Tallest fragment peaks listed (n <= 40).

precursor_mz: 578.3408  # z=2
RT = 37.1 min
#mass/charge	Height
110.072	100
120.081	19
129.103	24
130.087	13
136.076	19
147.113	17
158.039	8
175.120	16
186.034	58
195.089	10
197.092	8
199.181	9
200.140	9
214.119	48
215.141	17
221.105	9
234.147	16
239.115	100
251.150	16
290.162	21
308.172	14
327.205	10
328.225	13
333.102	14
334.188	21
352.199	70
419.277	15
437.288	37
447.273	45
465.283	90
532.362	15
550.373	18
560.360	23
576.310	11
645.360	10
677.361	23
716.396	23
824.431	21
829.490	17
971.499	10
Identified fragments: y_1-H2O (129.10), y_1-NH3 (130.09), y_1 (147.11), b_2-NH3 (197.09), b_2 (214.12), b_3 (327.21), y_6 (645.36), y_7 (716.40)
Putative peptide: VNILAAEGIQK (confidence 90%)
Theoretical neutral mass: 1154.6659 Da
Precursor error: +1.0 ppm
Bonds covered: 5 of 10
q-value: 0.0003
Precursor neutral mass: 1154.667 Da

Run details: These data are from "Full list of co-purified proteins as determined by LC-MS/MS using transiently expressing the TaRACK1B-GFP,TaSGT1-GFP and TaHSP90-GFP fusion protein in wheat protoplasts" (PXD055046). Species: Triticum aestivum. Recorded for this sample: material: protoplasts; genotype: transient expression of TaSGT1-GFP; treatment: bait TaSGT1-GFP; time: 16 h after transfection; extract: immunoprecipitation eluate. The sample was digested using trypsin. The fragmentation method was HCD.